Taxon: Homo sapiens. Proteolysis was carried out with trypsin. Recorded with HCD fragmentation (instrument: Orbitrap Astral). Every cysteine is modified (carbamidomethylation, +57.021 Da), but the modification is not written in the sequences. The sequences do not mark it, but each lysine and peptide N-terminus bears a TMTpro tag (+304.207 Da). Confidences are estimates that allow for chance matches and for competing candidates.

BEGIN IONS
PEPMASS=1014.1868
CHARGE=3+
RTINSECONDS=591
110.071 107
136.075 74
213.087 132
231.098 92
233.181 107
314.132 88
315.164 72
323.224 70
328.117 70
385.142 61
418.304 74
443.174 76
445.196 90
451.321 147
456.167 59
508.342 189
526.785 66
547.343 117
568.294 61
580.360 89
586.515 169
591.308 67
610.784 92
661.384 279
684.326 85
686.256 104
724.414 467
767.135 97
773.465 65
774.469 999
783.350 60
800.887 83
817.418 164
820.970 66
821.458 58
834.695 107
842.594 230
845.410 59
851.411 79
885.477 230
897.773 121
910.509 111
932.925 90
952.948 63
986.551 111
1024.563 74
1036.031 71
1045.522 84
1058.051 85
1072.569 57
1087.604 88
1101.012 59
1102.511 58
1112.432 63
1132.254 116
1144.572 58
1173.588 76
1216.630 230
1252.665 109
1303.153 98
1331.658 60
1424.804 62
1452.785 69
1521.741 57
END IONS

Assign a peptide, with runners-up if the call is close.
1) LENLPDTEDQETVDINSVSEGK (confidence 0.99)

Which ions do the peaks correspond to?
int(PD)	213.09
int(TE)	231.10
b1	418.30
int(PDTE)	443.17
int(ETVD)	445.20
y1	451.32
y2	508.34
b2	547.34
b3	661.38
y4	724.41
b4	774.47
y6	910.51
b6	986.55
y7	1024.56
b7	1087.60
b8	1216.63
y9	1252.67
b9	1331.66
y11	1452.79

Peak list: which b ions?
b1, b2, b3, b4, b6, b7, b8 and b9.

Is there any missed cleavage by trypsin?
It has none.